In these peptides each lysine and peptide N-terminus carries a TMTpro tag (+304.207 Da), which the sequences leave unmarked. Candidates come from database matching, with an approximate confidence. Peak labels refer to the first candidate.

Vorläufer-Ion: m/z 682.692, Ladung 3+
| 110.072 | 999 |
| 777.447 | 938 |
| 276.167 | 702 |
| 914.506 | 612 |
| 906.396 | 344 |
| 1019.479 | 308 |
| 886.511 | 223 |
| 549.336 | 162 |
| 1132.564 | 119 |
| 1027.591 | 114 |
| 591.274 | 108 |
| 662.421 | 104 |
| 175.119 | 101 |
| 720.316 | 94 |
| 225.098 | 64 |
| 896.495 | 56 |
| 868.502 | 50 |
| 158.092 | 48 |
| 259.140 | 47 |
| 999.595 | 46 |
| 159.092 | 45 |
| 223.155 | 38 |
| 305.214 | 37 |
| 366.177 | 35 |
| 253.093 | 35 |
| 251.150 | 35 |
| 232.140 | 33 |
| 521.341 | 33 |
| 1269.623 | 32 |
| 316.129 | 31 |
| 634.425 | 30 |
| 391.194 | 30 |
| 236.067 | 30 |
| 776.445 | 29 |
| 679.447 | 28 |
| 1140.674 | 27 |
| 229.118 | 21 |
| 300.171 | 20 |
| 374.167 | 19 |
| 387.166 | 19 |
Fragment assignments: Imm-H at 110.072, y1-NH3 at 158.092, Imm-W at 159.092, y1 at 175.119, int(HL-CO) at 223.155, int(DH-CO) at 225.098, int(LD) at 229.118, int(HL) at 251.150, int(DH) at 253.093, y2-NH3 at 259.140, y2 at 276.167, int(IW) at 300.171, whole tag at 305.214, int(WE) at 316.129, int(LDH) at 366.177, y3-NH3 at 374.167, int(WEA) at 387.166, y3 at 391.194, a2 at 521.341, b2 at 549.336, y5 at 591.274, a3 at 634.425, b3 at 662.421, y6 at 720.316, b4 at 777.447, a5 at 886.511, b5-H2O at 896.495, y7 at 906.396, b5 at 914.506, a6 at 999.595, y8 at 1019.479, b6 at 1027.591, y9 at 1132.564, b7 at 1140.674, y10 at 1269.623
Best match: PFLDHLIWEAEDTR
ID confidence: 99%
Chemical formula: C88[13C]7H141N21[15N]2O27
Share of listed intensity explained: 97%
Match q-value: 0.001
Taxon: Homo sapiens
Measured neutral mass: 2045.054 Da

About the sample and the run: The sample originates from Homo sapiens. The digestion used trypsin. The peptides were measured on Q Exactive HF-X. Charge deconvolution was applied to those fragments whose charge was readable.